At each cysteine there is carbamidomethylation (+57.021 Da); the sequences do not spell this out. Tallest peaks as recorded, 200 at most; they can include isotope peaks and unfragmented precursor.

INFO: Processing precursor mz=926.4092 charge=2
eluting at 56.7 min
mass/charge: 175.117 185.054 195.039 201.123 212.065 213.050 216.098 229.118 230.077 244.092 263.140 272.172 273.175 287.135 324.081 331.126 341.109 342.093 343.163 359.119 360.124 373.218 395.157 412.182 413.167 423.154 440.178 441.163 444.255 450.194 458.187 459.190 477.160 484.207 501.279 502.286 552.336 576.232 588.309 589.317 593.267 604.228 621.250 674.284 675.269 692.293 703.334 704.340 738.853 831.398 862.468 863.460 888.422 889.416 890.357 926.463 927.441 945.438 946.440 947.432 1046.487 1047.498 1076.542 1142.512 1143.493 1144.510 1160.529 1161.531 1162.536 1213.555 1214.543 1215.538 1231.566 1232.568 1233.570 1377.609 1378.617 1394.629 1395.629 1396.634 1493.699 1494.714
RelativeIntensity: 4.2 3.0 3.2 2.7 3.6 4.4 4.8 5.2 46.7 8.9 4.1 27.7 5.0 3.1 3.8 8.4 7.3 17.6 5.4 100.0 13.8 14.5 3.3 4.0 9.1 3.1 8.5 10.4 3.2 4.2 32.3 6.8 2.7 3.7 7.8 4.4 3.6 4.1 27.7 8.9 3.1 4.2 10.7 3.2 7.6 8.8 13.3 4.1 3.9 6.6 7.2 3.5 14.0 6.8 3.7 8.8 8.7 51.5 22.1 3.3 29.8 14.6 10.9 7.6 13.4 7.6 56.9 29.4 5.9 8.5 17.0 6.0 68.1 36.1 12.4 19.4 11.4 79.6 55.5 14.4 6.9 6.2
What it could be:
- DNEVYANTGGQDSGATPR (99%)
Modified residues: none | Molecular formula: C74H114N24O32 | From protein: Ferredoxin oxidoreductase beta subunit (forB1, O67255) | Protein positions: 157-174 | Termini: one end was not made by the enzyme
Peak annotations:
y1: 175.117
y2: 272.172
y3: 373.218
y4: 444.255
y5: 501.279
y6: 588.309
y7: 703.334
y8: 831.398
y9: 888.422
y10: 945.438
y11: 1046.487
y12: 1160.529
y13: 1231.566
y14: 1394.629
y15: 1493.699
b2: 230.077
b3: 359.119
b4: 458.187
b5: 621.250
b6: 692.293
y12-H2O: 1142.512
y12-NH3: 1143.493
y13-H2O: 1213.555
y13-NH3: 1214.543
y14-NH3: 1377.609
b2-H2O: 212.065
b2-NH3: 213.050
b3-H2O: 341.109
b3-NH3: 342.093
b4-H2O: 440.178
b4-NH3: 441.163
b5-NH3: 604.228
b6-H2O: 674.284
b8-NH3: 890.357
a3: 331.126
int(EV-CO): 201.123
int(NT): 216.098
int(EV): 229.118
int(NE): 244.092
int(VY): 263.140
int(ANT): 287.135
int(NEV): 343.163
y2 isotope: 273.175
b3 isotope: 360.124
b4 isotope: 459.190
y5 isotope: 502.286
y6 isotope: 589.317
y7 isotope: 704.340
y10 isotope: 946.440
y11 isotope: 1047.498
y12 isotope: 1161.531
y12 2nd isotope: 1162.536
y13-NH3 isotope: 1215.538
y13 isotope: 1232.568
y13 2nd isotope: 1233.570
y14-NH3 isotope: 1378.617
y14 isotope: 1395.629
y14 2nd isotope: 1396.634
y15 isotope: 1494.714

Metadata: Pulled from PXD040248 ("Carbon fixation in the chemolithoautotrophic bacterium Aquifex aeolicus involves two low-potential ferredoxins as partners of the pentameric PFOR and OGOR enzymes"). Material from Aquifex aeolicus was analysed. Shotgun proteomic profiling of the chemolithoautotrophic hyperthermophile Aquifex aeolicus grown on hydrogen, thiosulfate and CO2, to check which carbon fixation enzymes (reverse TCA cycle, putative Wood-Ljungdahl-like pathway) are produced. These two runs are duplicate total-protein extracts prepared with the S-Trap method; there is no experimental contrast. Recorded for this sample: strain: VF5; material: cells; medium: SME mineral medium with thiosulfate under H2/CO2; time: late exponential phase; extract: total protein extract (5% SDS), S-Trap digestion. The protease used was trypsin. Note that the data were acquired on Q Exactive with HCD fragmentation.